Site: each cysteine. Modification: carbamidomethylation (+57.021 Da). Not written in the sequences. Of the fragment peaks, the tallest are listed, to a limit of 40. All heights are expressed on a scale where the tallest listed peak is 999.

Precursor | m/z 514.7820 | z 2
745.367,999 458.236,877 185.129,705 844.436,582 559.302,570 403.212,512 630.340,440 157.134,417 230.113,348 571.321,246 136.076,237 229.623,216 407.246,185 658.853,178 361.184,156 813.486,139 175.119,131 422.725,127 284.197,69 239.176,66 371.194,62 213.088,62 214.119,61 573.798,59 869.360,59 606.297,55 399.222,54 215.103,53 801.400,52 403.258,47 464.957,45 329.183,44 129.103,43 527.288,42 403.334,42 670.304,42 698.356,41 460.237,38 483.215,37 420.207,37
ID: ALVDAGVPMR
Estimated probability: 99%
Error: +1.0 ppm
Backbone bonds with an ion: 7 of 9
Protein: Exosome complex component RRP46 (EXOSC5, Q9NQT4)
Protein positions: 140-149
Organism: Homo sapiens
Observed mass: 1027.549 Da
Order not fixed by the main ion series: A1-L2, P8-M9
Annotated peaks: 175.12 y1+ +R, 403.21 y3+ +PM, 559.30 y5+ +GV, 630.34 y6+ +A, 745.37 y7+ +D, 844.44 y8+ +V, 422.73 y8++, 185.13 b2+ +AL, 284.20 b3+ +V, 399.22 b4+ +D, 527.29 b6+ +AG, 157.13 a2+, 215.10 internal VD

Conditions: The sample originates from Homo sapiens. MS2 fragmentation method: HCD.